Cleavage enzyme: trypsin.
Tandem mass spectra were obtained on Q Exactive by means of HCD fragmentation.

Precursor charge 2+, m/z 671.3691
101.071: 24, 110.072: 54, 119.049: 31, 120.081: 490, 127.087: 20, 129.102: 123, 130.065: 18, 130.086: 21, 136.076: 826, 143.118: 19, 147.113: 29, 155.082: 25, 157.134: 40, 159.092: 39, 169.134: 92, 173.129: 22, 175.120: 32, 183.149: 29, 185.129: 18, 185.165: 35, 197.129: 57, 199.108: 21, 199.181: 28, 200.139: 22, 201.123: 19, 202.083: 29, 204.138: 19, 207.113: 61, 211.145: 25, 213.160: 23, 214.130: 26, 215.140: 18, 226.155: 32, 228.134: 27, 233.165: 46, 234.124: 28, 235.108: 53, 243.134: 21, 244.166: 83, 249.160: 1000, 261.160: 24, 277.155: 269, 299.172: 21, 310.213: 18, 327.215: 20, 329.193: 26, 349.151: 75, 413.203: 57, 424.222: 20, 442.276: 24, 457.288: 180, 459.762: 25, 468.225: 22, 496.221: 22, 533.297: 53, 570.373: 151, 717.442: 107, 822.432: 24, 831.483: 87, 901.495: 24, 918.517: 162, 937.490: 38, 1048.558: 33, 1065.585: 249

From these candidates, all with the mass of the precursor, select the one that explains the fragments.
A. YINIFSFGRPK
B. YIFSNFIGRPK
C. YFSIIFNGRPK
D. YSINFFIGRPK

B - YIFSNFIGRPK.

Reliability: confident, 99%
Fragment ions: imm F (120.081); y1-H2O (129.102); y1-NH3 (130.086); imm Y (136.076); y1 (147.113); int SN (202.083); int FS-CO (207.113); int GR (214.130); y2-H2O (226.155); int IF-CO (233.165); int FS (235.108); y2 (244.166); a2 (249.160); int IF (261.160); b2 (277.155); int IGR (327.215); int FSN (349.151); b3 (424.222); y4 (457.288); y8^2 (459.762); int FSNF (496.221); y9^2 (533.297); y5 (570.373); y6 (717.442); y7 (831.483); y8-NH3 (901.495); y8 (918.517); y9-NH3 (1048.558); y9 (1065.585)